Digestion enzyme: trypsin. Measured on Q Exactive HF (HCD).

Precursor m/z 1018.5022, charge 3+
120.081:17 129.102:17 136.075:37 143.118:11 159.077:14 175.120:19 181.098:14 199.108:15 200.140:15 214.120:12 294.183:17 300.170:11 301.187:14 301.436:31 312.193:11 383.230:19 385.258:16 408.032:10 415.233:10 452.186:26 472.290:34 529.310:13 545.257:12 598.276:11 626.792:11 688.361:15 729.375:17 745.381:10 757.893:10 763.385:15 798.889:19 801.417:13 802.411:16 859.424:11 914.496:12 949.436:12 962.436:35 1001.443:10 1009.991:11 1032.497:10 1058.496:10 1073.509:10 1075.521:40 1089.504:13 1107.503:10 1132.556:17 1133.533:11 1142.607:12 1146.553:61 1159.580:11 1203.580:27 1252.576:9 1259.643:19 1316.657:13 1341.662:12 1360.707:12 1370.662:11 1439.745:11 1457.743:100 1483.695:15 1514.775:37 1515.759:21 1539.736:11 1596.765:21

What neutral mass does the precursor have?
Computed: 3052.485 Da. Method: (m/z − 1.00728) × 3.

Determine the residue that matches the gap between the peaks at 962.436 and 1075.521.
The residue mass of leucine or isoleucine (L/I) is 113.084, which matches the gap of 113.085.

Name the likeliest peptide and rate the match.
ADHQPLTE[Carbamidomethyl]ASYVNLPTIALC[Carbamidomethyl]NTDSPLR
Match confidence: 85%
Other candidates: something unlisted (15%)

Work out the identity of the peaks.
175.120 [y1] | 385.258 [y3] | 472.290 [y4] | 688.361 [y6] | 802.411 [y7] | 962.436 [y8] | 1075.521 [y9] | 1146.553 [y10] | 1259.643 [y11] | 1360.707 [y12] | 1457.743 [y13] | 729.375 [y13²⁺] | 452.186 [b4] | 763.385 [b7] | 949.436 [b8] | 1107.503 [b10] | 1483.695 [b13] | 1596.765 [b14] | 798.889 [b14²⁺] | 1058.496 [y9-NH3] | 1439.745 [y13-H2O] | 1089.504 [b10-H2O] | 545.257 [b10-H2O²⁺] | 1252.576 [b11-H2O] | 626.792 [b11-H2O²⁺] | 159.077 [a2] | 181.098 [int(PT-H2O)] | 199.108 [int(PT)] | 214.120 [int(VN)] | 294.183 [int(PLT-H2O)] | 312.193 [int(PLT)] | 383.230 [int(PTIA)] | 136.075 [immonium Y]

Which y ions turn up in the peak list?
y1, y3, y4, y6, y7, y8, y9, y10, y11, y12 and y13.

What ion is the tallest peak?
The ion observed at m/z 1457.743 is y13. It represents the last 13 residues (PTIALCNTDSPLR), charge 1+.

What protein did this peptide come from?
Small ribosomal subunit protein uS2 (RPSA, B8K1X7), residues 129 to 155; the same sequence is also encoded elsewhere (other genes: 1).

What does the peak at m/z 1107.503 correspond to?
m/z 1107.503, ion b10, the first 10 residues (ADHQPLTEAS), charge 1+.